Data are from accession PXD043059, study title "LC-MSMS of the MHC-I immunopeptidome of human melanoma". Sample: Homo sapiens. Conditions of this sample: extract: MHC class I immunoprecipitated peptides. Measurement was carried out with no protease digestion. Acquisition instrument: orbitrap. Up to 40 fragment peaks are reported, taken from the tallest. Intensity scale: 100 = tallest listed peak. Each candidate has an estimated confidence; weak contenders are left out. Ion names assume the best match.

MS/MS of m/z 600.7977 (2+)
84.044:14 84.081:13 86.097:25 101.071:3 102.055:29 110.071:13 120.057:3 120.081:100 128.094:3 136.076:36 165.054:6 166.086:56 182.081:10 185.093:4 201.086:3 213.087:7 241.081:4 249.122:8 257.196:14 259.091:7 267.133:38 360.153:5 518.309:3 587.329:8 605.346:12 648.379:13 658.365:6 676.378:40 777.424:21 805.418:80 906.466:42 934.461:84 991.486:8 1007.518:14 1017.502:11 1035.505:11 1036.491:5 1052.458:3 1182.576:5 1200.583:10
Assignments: 166.086 = y1 +F; 267.133 = y2 +T; 518.309 = b4; 605.346 = b5 +S; 676.378 = b6 +A; 805.418 = b7 +E; 934.461 = b8 +E; 1035.505 = b9 +T; 249.122 = y2-18; 587.329 = b5-18; 658.365 = b6-18; 1017.502 = b9-18; 648.379 = a6; 777.424 = a7; 906.466 = a8; 1007.518 = a9; 1200.583 = p; 201.086 = internal-AE; 241.081 = internal-EE-18; 259.091 = internal-EE; 84.044 = imm. E-18; 86.097 = imm. L/I; 102.055 = imm. E; 120.081 = imm. F
Assignment: RLFTSAEETF (99%)
Error: -1.2 ppm; Matched intensity: 82%; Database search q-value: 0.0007; From protein: Protein arginine N-methyltransferase 3 (PRMT3, O60678); Protein positions: 55-64; Observed mass: 1199.581 Da